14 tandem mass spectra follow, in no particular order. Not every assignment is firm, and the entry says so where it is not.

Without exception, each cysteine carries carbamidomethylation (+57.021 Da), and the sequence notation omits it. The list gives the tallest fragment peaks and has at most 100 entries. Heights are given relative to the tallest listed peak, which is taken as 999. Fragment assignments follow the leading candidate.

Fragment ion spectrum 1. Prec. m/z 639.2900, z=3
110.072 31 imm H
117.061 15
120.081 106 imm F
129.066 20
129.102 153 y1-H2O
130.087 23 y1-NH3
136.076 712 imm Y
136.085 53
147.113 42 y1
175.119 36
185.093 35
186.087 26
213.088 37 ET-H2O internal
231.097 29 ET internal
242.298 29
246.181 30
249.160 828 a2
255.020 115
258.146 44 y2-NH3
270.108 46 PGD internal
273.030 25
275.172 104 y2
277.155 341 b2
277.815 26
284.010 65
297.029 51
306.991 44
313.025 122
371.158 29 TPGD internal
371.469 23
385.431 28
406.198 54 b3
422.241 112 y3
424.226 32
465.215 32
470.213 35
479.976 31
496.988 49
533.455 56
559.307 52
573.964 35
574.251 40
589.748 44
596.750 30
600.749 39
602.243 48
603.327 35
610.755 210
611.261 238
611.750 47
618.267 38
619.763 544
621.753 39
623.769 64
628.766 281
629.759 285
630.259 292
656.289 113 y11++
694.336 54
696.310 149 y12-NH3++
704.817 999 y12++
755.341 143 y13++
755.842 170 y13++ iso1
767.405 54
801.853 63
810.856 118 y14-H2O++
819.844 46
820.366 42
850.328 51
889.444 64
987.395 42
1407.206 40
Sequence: YLETPGDENEHAHFQK via the M+1 peak
Confidence in the match: good
Mods: none
Bonds covered: 7 of 15

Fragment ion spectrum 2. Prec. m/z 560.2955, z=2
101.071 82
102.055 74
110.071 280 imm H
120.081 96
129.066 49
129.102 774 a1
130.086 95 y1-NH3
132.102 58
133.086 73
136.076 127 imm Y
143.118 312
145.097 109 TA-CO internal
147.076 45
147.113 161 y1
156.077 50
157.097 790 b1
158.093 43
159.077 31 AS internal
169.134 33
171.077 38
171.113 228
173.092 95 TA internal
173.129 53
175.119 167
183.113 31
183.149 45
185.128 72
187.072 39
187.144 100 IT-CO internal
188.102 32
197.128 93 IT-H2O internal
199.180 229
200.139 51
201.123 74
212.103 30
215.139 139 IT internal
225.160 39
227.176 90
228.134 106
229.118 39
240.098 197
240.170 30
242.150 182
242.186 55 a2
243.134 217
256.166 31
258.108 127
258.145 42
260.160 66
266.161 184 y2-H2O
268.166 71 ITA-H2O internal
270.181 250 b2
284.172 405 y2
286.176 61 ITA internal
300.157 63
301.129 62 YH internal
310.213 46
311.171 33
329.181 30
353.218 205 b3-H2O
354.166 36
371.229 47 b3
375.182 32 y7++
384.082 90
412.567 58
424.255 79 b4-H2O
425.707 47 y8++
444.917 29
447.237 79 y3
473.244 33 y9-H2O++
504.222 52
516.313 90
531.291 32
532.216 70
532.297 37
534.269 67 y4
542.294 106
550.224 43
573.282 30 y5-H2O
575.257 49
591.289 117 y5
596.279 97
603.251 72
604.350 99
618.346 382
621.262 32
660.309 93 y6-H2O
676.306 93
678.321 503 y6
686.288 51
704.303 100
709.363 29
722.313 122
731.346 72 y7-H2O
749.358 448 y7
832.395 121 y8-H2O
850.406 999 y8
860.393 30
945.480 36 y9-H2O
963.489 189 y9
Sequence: [+43.0058]-LITASGSYHK
Confidence in the match: firm
Mods: carbamylation on the N-terminus
Precursor mass error: +3.9 ppm
Bonds covered: 9 of 9

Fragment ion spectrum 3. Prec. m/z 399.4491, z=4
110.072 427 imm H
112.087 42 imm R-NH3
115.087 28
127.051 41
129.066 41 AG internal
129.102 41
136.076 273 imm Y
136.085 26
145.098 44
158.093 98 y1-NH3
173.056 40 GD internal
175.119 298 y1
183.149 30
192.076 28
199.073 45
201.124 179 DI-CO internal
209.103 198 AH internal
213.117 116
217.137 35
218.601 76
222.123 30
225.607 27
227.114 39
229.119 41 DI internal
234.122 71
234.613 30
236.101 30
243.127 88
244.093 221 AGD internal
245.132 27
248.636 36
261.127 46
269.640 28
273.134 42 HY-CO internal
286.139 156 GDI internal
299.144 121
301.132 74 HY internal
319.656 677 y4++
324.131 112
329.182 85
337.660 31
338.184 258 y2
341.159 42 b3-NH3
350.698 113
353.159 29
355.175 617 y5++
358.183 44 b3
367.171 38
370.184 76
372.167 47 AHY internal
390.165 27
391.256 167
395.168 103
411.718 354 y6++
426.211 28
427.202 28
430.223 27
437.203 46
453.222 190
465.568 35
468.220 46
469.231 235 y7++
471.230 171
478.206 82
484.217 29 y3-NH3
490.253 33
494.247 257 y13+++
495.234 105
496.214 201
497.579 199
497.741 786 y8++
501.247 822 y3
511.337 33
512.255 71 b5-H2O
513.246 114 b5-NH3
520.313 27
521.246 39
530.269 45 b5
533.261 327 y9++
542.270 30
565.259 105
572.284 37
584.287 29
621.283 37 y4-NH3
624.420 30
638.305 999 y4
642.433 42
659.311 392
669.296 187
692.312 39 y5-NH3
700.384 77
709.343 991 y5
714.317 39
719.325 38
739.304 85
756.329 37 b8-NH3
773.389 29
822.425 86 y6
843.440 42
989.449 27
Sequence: NSRATAGDIAHYYR
Confidence in the match: firm
Mods: none
Precursor mass error: +1.6 ppm
Bonds covered: 11 of 13

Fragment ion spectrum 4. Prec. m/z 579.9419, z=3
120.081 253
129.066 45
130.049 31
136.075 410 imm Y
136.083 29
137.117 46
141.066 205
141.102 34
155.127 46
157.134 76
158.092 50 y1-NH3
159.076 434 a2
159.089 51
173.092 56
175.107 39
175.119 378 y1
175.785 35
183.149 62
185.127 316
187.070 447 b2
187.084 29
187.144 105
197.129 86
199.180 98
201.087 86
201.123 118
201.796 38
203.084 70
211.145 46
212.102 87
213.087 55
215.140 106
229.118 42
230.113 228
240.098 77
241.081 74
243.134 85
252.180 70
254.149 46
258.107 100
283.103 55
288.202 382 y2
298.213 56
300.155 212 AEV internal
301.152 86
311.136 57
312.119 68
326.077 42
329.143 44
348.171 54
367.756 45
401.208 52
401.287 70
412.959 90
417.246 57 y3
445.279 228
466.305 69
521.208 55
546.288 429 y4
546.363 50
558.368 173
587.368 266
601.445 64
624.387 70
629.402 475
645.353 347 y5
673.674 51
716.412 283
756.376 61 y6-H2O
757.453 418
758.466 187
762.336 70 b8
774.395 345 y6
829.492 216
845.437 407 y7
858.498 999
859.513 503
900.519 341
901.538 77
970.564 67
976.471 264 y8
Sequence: GEYGNAGIMAEVEELR
Confidence in the match: firm
Mods: none
Precursor mass error: -0.0 ppm
Bonds covered: 9 of 15

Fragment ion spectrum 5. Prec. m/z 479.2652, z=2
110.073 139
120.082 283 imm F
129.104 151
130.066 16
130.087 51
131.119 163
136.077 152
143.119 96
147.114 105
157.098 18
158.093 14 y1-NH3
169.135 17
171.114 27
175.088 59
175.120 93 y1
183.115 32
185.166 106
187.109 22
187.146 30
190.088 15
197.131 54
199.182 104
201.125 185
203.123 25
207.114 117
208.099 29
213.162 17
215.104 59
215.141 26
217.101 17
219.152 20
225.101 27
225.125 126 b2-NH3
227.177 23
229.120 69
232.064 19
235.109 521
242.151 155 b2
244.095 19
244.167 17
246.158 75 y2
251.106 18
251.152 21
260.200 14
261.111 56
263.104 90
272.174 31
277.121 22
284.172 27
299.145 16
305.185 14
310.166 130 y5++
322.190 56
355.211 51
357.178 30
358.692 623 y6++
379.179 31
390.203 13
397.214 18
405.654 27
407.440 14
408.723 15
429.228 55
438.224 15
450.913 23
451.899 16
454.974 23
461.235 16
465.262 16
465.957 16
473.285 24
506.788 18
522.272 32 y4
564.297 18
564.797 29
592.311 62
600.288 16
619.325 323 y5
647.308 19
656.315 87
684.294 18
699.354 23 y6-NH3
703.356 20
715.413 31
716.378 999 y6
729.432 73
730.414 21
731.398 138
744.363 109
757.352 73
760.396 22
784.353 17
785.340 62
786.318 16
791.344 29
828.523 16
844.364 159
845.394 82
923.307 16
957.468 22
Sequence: LQPPFEAR
Confidence in the match: firm
Mods: none
Precursor mass error: +8.2 ppm
Bonds covered: 5 of 7

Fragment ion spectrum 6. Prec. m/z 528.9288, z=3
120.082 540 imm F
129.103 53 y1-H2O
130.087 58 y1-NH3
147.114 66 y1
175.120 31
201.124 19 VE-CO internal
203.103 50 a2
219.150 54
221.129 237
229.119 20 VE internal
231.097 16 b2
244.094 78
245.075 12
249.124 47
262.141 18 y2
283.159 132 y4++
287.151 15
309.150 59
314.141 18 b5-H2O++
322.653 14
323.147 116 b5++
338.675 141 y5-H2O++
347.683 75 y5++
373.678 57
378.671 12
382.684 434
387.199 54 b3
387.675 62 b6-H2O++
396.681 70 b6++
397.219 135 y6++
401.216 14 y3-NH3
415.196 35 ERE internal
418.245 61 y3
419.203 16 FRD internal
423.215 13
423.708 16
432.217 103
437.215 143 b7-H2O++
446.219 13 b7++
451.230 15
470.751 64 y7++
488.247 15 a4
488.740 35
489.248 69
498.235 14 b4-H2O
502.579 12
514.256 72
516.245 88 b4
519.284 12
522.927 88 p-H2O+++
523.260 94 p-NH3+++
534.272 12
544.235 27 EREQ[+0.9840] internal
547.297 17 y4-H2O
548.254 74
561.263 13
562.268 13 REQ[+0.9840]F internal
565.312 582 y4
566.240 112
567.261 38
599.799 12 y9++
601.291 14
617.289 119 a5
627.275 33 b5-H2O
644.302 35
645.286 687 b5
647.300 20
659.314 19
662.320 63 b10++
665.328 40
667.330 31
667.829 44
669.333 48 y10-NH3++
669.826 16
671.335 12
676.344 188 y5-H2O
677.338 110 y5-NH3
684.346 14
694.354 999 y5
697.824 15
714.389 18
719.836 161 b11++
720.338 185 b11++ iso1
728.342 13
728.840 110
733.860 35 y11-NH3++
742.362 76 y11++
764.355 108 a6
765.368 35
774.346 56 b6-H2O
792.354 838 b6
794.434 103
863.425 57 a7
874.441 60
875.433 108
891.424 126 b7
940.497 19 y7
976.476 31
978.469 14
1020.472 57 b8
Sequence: TEREQ[+0.9840]FVEFRDK
Confidence in the match: firm
Mods: deamidation on Q5
Precursor mass error: +4.1 ppm
Bonds covered: 11 of 11

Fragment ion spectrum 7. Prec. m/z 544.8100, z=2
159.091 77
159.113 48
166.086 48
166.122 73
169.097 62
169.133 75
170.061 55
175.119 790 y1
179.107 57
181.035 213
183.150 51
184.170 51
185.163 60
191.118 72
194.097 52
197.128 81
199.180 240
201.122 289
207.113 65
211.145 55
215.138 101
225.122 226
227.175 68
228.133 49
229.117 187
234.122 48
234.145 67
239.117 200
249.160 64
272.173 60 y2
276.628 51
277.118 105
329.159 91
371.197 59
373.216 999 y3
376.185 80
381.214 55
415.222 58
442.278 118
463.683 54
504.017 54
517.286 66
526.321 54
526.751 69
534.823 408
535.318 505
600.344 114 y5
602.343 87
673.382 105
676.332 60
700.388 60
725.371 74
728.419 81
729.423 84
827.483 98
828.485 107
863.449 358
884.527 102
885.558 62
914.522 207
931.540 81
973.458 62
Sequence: SSSVKNITPR
Confidence in the match: tentative

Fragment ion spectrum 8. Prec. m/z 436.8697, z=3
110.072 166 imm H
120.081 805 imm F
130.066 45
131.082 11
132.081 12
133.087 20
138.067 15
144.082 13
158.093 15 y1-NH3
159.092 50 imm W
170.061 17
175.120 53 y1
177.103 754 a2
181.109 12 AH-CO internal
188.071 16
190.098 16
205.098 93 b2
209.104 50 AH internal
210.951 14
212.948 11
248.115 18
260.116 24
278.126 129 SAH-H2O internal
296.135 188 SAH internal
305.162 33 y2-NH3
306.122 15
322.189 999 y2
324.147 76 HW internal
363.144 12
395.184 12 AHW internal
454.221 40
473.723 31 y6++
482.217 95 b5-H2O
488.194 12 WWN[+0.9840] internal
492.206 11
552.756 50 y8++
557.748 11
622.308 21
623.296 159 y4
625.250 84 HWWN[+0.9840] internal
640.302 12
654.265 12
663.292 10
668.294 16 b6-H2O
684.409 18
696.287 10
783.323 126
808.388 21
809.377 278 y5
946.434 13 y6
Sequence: GFSAHWWN[+0.9840]FR
Confidence in the match: firm
Mods: deamidation on N8
Precursor mass error: +2.8 ppm
Bonds covered: 6 of 9

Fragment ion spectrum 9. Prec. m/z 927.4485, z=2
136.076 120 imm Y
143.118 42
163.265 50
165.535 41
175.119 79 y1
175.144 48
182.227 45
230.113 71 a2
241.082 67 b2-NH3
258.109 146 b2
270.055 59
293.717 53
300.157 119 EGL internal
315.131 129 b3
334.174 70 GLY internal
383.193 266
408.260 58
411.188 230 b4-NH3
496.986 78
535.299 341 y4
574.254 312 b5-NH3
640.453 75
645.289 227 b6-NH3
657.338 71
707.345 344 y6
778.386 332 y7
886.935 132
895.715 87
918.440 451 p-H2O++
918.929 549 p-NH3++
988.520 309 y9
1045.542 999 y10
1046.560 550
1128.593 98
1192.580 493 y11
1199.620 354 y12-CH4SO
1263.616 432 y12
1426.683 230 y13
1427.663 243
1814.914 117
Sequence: QEGLYAM[+15.9949]GPLAGDNFVR
Confidence in the match: firm
Mods: oxidation on M7
Precursor mass error: +2.5 ppm
Bonds covered: 11 of 16

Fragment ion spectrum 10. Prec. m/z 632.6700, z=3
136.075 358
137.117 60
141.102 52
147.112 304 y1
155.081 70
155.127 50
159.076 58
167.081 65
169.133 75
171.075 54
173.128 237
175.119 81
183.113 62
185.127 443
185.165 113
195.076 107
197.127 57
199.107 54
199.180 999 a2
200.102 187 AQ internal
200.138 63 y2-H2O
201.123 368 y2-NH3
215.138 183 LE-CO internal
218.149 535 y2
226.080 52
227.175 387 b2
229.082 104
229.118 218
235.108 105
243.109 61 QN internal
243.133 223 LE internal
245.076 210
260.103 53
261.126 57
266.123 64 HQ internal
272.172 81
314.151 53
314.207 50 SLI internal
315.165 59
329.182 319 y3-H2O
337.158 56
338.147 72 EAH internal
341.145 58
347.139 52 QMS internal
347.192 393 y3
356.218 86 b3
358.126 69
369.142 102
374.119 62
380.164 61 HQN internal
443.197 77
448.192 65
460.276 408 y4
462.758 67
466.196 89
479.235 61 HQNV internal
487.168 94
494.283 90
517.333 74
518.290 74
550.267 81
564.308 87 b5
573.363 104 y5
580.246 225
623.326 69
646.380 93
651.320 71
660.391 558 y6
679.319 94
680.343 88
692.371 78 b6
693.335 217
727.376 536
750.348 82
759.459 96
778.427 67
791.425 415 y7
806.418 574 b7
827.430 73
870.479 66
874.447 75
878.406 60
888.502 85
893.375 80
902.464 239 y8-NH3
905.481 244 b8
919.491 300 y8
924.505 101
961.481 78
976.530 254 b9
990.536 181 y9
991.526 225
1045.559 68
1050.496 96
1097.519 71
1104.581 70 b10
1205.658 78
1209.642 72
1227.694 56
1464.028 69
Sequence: ILEAHQNVAQMSLIEAK via the M+1 peak
Confidence in the match: good
Mods: none
Bonds covered: 14 of 16

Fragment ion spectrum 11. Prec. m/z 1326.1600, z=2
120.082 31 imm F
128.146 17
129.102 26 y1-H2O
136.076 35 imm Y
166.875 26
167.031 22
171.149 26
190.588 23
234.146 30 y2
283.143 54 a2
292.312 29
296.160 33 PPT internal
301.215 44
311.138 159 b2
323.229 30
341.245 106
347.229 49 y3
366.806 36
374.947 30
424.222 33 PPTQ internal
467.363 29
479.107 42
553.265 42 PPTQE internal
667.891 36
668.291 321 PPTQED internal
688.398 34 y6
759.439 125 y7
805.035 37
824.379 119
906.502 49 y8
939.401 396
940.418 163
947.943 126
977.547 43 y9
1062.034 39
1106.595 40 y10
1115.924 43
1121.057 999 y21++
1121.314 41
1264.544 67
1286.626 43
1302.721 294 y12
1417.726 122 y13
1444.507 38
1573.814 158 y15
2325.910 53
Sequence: FYVPPTQEDGVDPVEAFAQNVLSK via the M+1 peak
Confidence in the match: good
Mods: none
Bonds covered: 12 of 23

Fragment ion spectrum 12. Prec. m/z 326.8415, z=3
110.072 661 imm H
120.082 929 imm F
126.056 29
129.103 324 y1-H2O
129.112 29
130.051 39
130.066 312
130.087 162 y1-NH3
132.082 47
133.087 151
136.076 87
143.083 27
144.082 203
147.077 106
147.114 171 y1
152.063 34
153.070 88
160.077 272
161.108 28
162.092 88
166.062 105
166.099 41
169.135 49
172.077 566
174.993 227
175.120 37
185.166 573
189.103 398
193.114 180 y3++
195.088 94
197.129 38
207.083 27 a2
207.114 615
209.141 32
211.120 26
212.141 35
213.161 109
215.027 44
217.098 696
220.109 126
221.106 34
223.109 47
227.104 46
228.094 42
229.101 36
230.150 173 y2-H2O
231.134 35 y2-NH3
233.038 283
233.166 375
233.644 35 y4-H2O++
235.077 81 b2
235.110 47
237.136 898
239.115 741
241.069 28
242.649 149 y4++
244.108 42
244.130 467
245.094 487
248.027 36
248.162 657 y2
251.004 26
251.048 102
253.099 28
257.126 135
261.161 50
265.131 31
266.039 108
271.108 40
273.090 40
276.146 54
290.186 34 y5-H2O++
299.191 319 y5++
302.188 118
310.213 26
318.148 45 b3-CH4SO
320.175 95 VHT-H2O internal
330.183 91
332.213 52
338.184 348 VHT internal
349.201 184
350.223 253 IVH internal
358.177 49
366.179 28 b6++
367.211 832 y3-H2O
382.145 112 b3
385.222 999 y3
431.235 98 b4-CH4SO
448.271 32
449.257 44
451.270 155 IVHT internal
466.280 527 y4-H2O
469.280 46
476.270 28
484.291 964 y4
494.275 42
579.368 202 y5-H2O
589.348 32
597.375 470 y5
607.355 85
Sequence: M[+15.9949]SFIVHTK
Confidence in the match: firm
Mods: oxidation on M1
Precursor mass error: +2.3 ppm
Bonds covered: 6 of 7

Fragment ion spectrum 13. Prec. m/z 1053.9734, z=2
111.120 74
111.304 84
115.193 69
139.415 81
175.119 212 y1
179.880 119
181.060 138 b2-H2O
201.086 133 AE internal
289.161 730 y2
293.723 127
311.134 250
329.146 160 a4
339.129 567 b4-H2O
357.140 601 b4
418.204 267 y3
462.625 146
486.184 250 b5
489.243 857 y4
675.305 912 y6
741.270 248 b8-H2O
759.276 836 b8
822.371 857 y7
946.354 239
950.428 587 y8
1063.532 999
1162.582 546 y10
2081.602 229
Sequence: [-17.0265]-QSSAESDAWVLQFGEAENR
Confidence in the match: firm
Mods: cyclisation to pyroglutamate on the N-terminus
Precursor mass error: +1.5 ppm
Bonds covered: 11 of 18

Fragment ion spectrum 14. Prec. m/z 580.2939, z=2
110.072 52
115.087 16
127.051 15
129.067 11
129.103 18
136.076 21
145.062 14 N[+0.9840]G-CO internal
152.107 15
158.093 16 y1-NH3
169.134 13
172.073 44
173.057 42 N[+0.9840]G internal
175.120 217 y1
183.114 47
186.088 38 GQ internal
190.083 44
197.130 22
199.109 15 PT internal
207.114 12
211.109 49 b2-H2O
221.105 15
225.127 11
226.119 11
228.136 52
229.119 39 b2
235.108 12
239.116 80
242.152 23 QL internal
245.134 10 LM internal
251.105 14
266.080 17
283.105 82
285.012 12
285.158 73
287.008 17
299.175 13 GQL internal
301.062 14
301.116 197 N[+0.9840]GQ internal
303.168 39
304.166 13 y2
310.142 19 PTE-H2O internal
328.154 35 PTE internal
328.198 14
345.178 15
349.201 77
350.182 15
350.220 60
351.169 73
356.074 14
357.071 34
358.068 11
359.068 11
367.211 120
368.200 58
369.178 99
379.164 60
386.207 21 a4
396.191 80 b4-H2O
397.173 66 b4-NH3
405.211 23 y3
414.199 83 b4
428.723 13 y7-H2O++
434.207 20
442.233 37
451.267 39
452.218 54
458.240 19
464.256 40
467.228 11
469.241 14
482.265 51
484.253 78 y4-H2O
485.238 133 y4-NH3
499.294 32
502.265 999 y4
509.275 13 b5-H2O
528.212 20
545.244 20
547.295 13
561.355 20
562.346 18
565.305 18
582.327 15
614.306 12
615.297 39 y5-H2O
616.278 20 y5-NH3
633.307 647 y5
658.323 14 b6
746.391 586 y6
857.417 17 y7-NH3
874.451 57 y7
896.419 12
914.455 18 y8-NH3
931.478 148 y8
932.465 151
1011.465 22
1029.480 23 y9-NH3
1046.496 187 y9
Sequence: LN[+0.9840]GQLMPTER
Confidence in the match: fair
Competing matches: LNGQ[+0.9840]LMPTER - speculative

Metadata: Origin (species): Homo sapiens. Proteins were proteolysed with trypsin. Ion dissociation was performed by HCD.